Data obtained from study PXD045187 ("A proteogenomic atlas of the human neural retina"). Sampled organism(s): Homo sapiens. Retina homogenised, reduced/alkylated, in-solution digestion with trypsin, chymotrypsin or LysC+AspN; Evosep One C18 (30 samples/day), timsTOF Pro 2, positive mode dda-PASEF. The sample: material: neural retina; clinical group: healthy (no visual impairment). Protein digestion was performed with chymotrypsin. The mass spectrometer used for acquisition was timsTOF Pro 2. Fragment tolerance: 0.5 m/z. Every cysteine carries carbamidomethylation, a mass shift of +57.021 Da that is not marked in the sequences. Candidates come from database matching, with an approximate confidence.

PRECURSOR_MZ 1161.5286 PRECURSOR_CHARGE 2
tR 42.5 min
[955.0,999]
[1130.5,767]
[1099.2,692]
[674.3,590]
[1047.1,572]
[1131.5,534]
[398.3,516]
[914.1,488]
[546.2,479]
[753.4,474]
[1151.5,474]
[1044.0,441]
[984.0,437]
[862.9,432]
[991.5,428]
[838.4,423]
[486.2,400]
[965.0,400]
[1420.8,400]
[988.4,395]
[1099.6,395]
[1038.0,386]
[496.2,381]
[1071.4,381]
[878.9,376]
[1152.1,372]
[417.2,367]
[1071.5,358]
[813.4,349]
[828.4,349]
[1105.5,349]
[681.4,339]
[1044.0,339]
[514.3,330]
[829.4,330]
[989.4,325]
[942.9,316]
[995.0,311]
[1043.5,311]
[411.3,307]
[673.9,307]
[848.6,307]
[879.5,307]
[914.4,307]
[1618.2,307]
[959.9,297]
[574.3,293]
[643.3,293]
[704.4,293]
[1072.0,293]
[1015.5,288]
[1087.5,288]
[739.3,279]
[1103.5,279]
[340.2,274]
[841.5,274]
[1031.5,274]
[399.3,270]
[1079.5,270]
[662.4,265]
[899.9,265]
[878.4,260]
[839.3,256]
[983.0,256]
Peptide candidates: {"SLESEGAGEGAAASPELSALEEAF": "strong"}
Modified residues: none | Molecular formula: C98H152N24O41 | Monoisotopic mass: 2321.0547 Da | Precursor error: -5.2 ppm | Bond coverage: 7 of 23 | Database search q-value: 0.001 | Protein match: Tubulin polymerization-promoting protein (TPPP, O94811) | Protein's organism: Homo sapiens
What each peak is:
417.2 b4
546.2 b5
674.3 b7
879.5 y8
988.4 b11
1031.5 a12
1087.5 y10-H2O
1105.5 y10
1130.5 b13
1131.5 b13 M+1